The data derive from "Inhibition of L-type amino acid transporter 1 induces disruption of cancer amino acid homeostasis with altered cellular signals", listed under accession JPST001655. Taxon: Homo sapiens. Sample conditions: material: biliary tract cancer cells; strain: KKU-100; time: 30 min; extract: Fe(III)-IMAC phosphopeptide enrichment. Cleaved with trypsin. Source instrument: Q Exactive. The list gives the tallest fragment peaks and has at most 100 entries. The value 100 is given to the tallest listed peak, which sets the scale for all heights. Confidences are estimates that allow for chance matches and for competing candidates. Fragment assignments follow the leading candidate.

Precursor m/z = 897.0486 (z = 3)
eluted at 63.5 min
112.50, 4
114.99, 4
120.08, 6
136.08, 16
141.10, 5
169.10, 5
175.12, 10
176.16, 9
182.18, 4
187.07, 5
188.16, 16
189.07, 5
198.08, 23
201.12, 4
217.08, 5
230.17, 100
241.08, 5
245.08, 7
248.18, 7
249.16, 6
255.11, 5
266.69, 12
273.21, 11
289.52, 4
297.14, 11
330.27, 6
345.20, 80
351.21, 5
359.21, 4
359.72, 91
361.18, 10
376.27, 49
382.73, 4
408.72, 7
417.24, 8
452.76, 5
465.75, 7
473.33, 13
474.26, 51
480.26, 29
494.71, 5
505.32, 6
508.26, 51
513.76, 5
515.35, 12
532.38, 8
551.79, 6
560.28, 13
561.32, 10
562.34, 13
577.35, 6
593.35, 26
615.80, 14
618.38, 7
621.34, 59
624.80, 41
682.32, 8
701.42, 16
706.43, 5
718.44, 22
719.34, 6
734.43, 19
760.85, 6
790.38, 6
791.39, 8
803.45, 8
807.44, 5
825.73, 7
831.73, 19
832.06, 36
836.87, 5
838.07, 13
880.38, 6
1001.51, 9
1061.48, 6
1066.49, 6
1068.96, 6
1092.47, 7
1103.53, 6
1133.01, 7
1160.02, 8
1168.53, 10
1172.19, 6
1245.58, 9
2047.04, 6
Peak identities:
376.27: y1
532.38: y2
266.69: y2^2
718.44: y4
359.72: y4^2
417.24: y5^2
474.26: y6^2
560.28: y8^2
624.80: y9^2
682.32: y10^2
345.20: b1
508.26: b2
621.34: b3
734.43: b4
515.35: y2-NH3
701.42: y4-NH3
351.21: y4-NH3^2
408.72: y5-NH3^2
465.75: y6-NH3^2
615.80: y9-H2O^2
803.45: b5-H3PO4
480.26: a2
593.35: a3
706.43: a4
187.07: EG internal
217.08: ED-CO internal
245.08: ED internal
136.08: imm(Y)
230.17: tag ion
Ranking: {"[TMT6plex]-DYLLS[Phospho]ES[Phospho]EDEGDNDGERK[TMT6plex]": "99%"}
Formula: C99[13C]8H169N25[15N]2O49P2; Theoretical neutral mass: 2688.1247 Da; Matched intensity: 63%; Bond coverage: 12 of 17